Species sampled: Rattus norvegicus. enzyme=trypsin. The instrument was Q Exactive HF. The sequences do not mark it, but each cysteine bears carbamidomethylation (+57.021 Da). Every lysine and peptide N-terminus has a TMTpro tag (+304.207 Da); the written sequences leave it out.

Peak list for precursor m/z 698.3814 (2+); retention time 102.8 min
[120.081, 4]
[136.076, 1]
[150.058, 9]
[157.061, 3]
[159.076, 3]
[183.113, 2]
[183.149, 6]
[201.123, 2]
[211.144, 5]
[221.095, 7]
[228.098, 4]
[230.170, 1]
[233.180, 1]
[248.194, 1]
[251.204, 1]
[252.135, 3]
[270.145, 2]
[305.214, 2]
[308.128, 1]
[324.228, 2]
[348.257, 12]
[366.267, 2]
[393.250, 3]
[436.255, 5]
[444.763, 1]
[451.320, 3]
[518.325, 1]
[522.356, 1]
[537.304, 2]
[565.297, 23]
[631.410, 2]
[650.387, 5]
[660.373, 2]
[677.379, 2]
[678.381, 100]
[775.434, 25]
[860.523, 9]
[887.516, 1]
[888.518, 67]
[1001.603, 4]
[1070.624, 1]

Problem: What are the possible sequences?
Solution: MELPIISSAM
Posterior probability: 99%

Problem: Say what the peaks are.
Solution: 150.058 = y1, 159.076 = internal-SA, 183.113 = internal-IS-18, 183.149 = internal-LP-28, 201.123 = internal-IS, 211.144 = internal-LP, 221.095 = y2, 305.214 = tag ion, 308.128 = y3, 324.228 = internal-LPI, 436.255 = b1, 537.304 = a2, 565.297 = b2, 650.387 = a3, 660.373 = b3-18, 678.381 = b3, 775.434 = b4, 860.523 = a5, 888.518 = b5, 1001.603 = b6, 1070.624 = b7-18

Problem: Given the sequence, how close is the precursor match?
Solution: The calculated m/z equals 698.3810; accordingly, the error equals +0.6 ppm.

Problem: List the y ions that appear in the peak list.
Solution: y1, y2 and y3.

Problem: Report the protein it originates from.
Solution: Long-chain-fatty-acid--CoA ligase ACSBG1 (Acsbg1, Q924N5), residues 586 to 595.

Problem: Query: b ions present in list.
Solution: b1, b2, b3, b4, b5 and b6.